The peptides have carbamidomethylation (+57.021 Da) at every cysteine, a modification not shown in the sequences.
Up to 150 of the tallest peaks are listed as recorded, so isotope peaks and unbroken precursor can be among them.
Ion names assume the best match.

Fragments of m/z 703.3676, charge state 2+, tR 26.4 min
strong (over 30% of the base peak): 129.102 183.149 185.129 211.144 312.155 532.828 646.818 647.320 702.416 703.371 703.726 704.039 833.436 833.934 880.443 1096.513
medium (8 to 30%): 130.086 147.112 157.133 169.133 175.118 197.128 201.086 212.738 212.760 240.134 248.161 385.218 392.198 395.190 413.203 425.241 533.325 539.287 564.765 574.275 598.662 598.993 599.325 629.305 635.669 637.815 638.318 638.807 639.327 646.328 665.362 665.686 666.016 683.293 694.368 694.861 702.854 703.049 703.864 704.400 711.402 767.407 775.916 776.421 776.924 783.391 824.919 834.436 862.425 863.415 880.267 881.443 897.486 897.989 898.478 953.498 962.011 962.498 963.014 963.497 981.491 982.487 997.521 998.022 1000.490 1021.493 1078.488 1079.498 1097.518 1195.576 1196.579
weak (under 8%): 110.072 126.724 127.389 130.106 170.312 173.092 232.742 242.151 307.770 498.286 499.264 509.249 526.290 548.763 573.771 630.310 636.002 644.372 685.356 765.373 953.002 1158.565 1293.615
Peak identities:
m/z 147.112: y1
m/z 248.161: y2
m/z 385.218: y3
m/z 499.264: y4
m/z 646.328: y5
m/z 783.391: y6
m/z 392.198: y6++
m/z 880.443: y7
m/z 981.491: y8
m/z 1096.513: y9
m/z 548.763: y9++
m/z 1195.576: y10
m/z 646.818: y11++
m/z 211.144: b2
m/z 425.241: b4
m/z 526.290: b5
m/z 1021.493: b9
m/z 1158.565: b10
m/z 129.102: y1-H2O
m/z 130.086: y1-NH3
m/z 629.305: y5-NH3
m/z 765.373: y6-H2O
m/z 862.425: y7-H2O
m/z 863.415: y7-NH3
m/z 1078.488: y9-H2O
m/z 1079.498: y9-NH3
m/z 637.815: y11-H2O++
m/z 638.318: y11-NH3++
m/z 183.149: a2
m/z 694.368: parent-H2O++
m/z 694.861: parent-NH3++
m/z 169.133: int PV-CO
m/z 197.128: int PV
m/z 312.155: int PVD
m/z 413.203: int PVDT
m/z 110.072: immonium H
m/z 130.106: y1-H2O isotope
m/z 630.310: y5-NH3 isotope
m/z 647.320: y11++ isotope
m/z 881.443: y7 isotope
m/z 982.487: y8 isotope
m/z 1097.518: y9 isotope
m/z 1196.579: y10 isotope
Assignment: LPVDTPHFNHTK
Confidence: very strong
Close rivals: none in contention
Modifications: none; Theoretical neutral mass: 1404.7150 Da; Error: +4.0 ppm; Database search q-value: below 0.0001; Taxon: Mus musculus; Neutral mass: 1404.721 Da; Order not shown by the fragments: none

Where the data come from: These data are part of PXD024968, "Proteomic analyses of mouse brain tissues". Taxon: Mus musculus. Digestion was done with trypsin. Instrument: Q Exactive HF; fragmentation: HCD.